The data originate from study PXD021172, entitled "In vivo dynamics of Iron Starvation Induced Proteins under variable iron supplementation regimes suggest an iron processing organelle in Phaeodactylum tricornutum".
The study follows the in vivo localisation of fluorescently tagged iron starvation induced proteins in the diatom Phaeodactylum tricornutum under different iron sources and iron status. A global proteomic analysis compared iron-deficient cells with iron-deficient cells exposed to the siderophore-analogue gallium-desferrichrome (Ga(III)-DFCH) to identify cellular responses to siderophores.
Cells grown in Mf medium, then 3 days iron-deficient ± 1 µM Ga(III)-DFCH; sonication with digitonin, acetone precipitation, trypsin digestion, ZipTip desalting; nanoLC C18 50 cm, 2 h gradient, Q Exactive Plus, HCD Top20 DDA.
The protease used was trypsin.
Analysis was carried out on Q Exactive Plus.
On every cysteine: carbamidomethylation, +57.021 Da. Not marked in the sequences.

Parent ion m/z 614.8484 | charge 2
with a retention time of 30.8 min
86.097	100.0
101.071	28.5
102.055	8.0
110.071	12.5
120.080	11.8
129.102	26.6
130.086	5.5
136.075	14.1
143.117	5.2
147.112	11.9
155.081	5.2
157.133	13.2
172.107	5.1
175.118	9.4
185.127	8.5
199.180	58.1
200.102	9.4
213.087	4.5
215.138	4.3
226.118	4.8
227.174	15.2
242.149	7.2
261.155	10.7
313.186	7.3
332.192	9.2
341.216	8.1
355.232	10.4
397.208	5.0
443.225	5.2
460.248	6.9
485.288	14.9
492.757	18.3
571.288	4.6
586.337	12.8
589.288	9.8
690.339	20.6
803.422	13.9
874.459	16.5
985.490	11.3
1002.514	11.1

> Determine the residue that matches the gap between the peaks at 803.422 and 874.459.
The difference is 71.037, which corresponds to alanine (A), residue mass 71.037.

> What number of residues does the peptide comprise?
11 amino acid residues.

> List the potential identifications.
1. LIQALTEQANK | 0.99

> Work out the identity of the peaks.
86.097 (immonium L/I); 101.071 (immonium Q); 102.055 (immonium E); 129.102 (y1-18); 130.086 (y1-17); 147.112 (y1); 157.133 (int(AL-28)); 172.107 (int(QA-28)); 185.127 (int(AL)); 199.180 (a2); 200.102 (int(QA)); 215.138 (int(LT)); 227.174 (b2); 242.149 (int(IQ)); 261.155 (y2); 313.186 (int(IQA)); 332.192 (y3); 355.232 (b3); 443.225 (y4-17); 460.248 (y4); 492.757 (y9-18^2+); 589.288 (y5); 690.339 (y6); 803.422 (y7); 874.459 (y8); 985.490 (y9-17); 1002.514 (y9)

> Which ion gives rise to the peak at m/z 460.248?
m/z 460.248 is identified as y4, representing the last 4 residues (QANK), charge 1+.